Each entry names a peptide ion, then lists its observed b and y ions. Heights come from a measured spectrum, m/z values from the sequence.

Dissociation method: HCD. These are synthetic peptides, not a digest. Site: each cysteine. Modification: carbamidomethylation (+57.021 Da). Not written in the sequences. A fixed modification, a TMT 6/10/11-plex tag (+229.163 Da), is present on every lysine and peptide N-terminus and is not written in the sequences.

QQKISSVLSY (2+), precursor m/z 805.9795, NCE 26
182.081 : 1 <y1>
269.113 : 3 <y2>
358.229 : 4 <b1>
382.197 : 2 <y3>
486.287 : 2 <b2>
522.334 : 8 <b5^2>
565.850 : 23 <b6^2>
615.385 : 66 <b7^2>
671.927 : 100 <b8^2>
715.443 : 67 <b9^2>
843.545 : 3 <b3>
956.629 : 3 <b4>
1043.661 : 2 <b5>
1125.672 : 3 <y8>
1130.693 : 3 <b6>
1229.762 : 4 <b7>
1253.730 : 3 <y9>
1342.846 : 2 <b8>

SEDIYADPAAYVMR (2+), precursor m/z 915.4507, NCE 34
175.119 : 9 <y1>
306.159 : 1 <y2>
317.202 : 4 <b1>
405.228 : 1 <y3>
446.245 : 5 <b2>
561.272 : 33 <b3>
568.291 : 1 <y4>
639.328 : 1 <y5>
674.356 : 11 <b4>
807.418 : 100 <y7>
837.419 : 7 <b5>
908.456 : 5 <b6>
922.445 : 2 <y8>
993.482 : 4 <y9>
1023.483 : 53 <b7>
1156.546 : 4 <y10>
1191.573 : 2 <b9>
1262.610 : 3 <b10>
1269.630 : 8 <y11>
1384.657 : 2 <y12>
1425.674 : 1 <b11>
1513.699 : 1 <y13>

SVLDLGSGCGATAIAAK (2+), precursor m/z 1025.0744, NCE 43
317.202 : 71 <b1>
376.276 : 38 <y1>
416.271 : 53 <b2>
447.313 : 30 <y2>
518.350 : 34 <y3>
529.355 : 23 <b3>
631.434 : 11 <y4>
644.382 : 100 <b4>
702.471 : 7 <y5>
757.466 : 13 <b5>
803.519 : 6 <y6>
814.487 : 11 <b6>
874.556 : 2 <y7>
901.519 : 6 <b7>
931.577 : 2 <y8>
958.541 : 4 <b8>
1091.608 : 2 <y9>
1118.571 : 3 <b9>
1148.630 : 2 <y10>
1175.593 : 4 <b10>
1235.661 : 1 <y11>
1246.630 : 3 <b11>
1292.683 : 2 <y12>
1347.678 : 3 <b12>
1405.767 : 2 <y13>
1418.715 : 2 <b13>
1531.799 : 1 <b14>